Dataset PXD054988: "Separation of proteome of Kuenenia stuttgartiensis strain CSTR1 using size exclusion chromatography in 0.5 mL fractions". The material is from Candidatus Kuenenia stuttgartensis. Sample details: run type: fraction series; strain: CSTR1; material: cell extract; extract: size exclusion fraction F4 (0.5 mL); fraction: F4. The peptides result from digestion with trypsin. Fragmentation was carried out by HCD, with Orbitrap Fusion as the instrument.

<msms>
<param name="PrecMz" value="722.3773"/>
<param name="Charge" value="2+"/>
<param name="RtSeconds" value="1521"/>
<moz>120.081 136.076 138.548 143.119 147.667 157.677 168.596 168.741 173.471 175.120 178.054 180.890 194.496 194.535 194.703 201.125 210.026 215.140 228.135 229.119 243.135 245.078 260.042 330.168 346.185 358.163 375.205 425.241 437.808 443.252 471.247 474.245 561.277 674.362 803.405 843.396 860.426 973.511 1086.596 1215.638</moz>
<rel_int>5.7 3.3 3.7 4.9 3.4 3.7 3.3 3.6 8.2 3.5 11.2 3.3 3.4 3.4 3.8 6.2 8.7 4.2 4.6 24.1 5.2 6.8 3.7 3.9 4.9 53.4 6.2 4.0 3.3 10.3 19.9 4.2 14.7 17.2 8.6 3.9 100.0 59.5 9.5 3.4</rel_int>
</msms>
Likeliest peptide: LDEIIGELSQGNR
Probability: 0.99
Other candidates: none
Modified residues: none
Precursor error: +2.4 ppm
Intensity explained: 79%
Cleavages seen: 10 of 12
Neutral mass: 1442.740 Da
Termini: one end was not made by the enzyme
Annotated peaks: 860.426 -> y8, 973.511 -> y9, 358.163 -> b3, 229.119 -> b2, 471.247 -> b4, 674.362 -> y6, 561.277 -> y5, 443.252 -> a4, 1086.596 -> y10, 803.405 -> y7, 245.078 -> internal DE, 201.125 -> a2, 243.135 -> internal EI, 346.185 -> y3, 474.245 -> y4, 215.140 -> internal EI-CO, 843.396 -> y8-NH3, 330.168 -> a3, 175.120 -> y1, 1215.638 -> y11